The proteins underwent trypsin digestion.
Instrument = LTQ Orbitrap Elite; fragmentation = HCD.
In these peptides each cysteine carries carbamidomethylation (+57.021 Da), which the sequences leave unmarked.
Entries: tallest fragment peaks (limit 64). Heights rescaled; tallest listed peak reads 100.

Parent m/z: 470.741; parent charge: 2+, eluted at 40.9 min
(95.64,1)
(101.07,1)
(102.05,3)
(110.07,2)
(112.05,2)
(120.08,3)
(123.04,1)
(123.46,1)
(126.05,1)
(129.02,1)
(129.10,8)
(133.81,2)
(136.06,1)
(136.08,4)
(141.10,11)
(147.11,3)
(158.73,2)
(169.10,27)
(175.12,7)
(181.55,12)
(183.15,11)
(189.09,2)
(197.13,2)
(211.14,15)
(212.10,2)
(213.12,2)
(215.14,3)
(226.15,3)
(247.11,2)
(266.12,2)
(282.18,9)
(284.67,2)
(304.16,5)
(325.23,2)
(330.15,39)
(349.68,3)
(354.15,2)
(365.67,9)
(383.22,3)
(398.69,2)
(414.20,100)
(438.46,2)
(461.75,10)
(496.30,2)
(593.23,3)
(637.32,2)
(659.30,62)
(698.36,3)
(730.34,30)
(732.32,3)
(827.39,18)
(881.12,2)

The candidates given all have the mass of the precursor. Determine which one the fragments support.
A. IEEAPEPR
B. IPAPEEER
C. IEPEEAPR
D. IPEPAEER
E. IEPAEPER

IPAPEEER, candidate B.

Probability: 98%
Fragment assignments: 175.12 -> y1 +R | 304.16 -> y2 +E | 659.30 -> y5 +PEE | 330.15 -> y5²⁺ | 730.34 -> y6 +A | 365.67 -> y6²⁺ | 827.39 -> y7 +P | 414.20 -> y7²⁺ | 211.14 -> b2 +IP | 282.18 -> b3 +A | 637.32 -> b6 +PEE | 183.15 -> a2 | 141.10 -> int PA-CO | 169.10 -> int PA | 102.05 -> immonium E